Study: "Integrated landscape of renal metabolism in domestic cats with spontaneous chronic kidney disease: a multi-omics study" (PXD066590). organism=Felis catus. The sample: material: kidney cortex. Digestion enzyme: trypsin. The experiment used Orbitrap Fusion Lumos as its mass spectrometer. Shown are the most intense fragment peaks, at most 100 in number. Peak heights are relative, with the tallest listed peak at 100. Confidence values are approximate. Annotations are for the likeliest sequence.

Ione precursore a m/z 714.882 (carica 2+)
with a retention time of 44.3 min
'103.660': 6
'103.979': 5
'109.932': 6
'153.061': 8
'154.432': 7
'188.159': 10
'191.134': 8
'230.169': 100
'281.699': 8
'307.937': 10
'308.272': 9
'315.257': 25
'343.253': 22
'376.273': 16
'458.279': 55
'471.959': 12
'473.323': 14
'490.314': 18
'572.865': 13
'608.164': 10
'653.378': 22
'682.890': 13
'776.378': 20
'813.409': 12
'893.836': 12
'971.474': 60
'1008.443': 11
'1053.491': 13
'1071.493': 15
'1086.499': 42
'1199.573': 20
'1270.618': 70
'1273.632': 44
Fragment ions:
376.273	y(1)
490.314	y(3)
653.378	y(4)
813.409	y(5)
971.474	y(7)
1086.499	y(8)
343.253	b(1)
458.279	b(2)
776.378	b(5)
1053.491	b(8)
315.257	a(1)
230.169	intact tag
What it could be:
* (tmt)-IDGTC(cam)YGGK(tmt) (prob. 0.99)
Matched intensity: 56%
Backbone bonds with an ion: 6 of 8
Observed mass: 1427.749 Da